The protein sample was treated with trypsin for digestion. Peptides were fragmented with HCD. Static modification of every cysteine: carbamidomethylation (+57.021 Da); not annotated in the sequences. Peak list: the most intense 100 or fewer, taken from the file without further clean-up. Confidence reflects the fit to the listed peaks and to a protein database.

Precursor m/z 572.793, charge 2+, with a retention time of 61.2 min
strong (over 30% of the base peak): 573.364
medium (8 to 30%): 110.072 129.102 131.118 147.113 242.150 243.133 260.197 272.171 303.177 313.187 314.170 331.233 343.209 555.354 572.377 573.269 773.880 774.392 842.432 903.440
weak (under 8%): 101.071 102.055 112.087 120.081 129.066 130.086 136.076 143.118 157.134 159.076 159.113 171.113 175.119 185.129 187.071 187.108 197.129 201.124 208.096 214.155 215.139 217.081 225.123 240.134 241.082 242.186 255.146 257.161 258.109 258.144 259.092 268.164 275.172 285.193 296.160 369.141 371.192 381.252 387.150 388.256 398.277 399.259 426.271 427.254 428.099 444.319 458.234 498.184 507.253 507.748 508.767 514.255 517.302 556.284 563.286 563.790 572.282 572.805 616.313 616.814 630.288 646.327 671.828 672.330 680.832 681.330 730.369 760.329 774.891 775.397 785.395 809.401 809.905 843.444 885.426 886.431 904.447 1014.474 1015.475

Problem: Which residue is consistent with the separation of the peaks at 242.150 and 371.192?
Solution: The distance between the peaks is 129.042, which fits the residue mass of glutamate (E), 129.043.

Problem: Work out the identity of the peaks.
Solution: 147.113 y1 +K | 260.197 y2 +L | 331.233 y3 +A | 517.302 y5 +N(deam)A | 774.392 y7 +QE | 903.440 y8 +E | 508.767 y9++ +L | 242.150 b2 +QL | 371.192 b3 +E | 129.102 y1-H2O | 130.086 y1-NH3 | 242.186 y2-H2O | 885.426 y8-H2O | 225.123 b2-NH3 | 101.071 a1 | 214.155 a2 | 563.790 parent-H2O++ | 258.109 int(N(deam)AA) | 369.141 int(EQE-H2O) | 387.150 int(EQE) | 102.055 immonium E | 775.397 y7 isotope | 886.431 y8-H2O isotope | 904.447 y8 isotope

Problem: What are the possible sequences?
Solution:
1. QLEQEN(deam)AALK	0.95
2. QLEQ(deam)ENAALK	0.05
The peaks do not settle the modification site.